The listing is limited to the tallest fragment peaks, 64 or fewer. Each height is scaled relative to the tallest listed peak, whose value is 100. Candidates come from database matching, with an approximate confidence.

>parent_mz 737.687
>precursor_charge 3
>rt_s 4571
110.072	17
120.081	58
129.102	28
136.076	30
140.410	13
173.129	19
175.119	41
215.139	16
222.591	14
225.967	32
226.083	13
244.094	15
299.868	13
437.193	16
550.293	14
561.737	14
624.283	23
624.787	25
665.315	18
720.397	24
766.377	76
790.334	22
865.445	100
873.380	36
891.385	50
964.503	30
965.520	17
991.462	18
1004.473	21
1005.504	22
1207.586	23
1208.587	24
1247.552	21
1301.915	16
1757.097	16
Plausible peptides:
#1 HVSSYTDTINEVVTDFIDR, 99%
Monoisotopic mass: 2210.0491 Da; Matched intensity: 74%; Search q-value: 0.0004; Precursor neutral mass: 2210.039 Da; Order taken from the database: H1-D7, N10-E11, F16-D18
Interpreted peaks: 110.072: immonium H; 120.081: immonium F; 136.076: immonium Y; 175.119: y(1); 215.139: internal TI; 226.083: internal NE-H2O; 244.094: internal NE; 437.193: b(8)-H2O++; 550.293: y(4); 624.283: b(11)++; 624.787: b(11)++ iso1; 665.315: y(5); 766.377: y(6); 790.334: b(7); 865.445: y(7); 873.380: b(8)-H2O; 891.385: b(8); 964.503: y(8); 1004.473: b(9); 1207.586: y(10); 1208.587: y(10) iso1; 1247.552: b(11)

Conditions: Source organism: Scophthalmus maximus. Recorded for this sample: material: liver lipid droplets; time: 48 hours post-injection; treatment: PBS injection (control). The proteins underwent trypsin digestion. Acquisition: HCD on Q Exactive HF.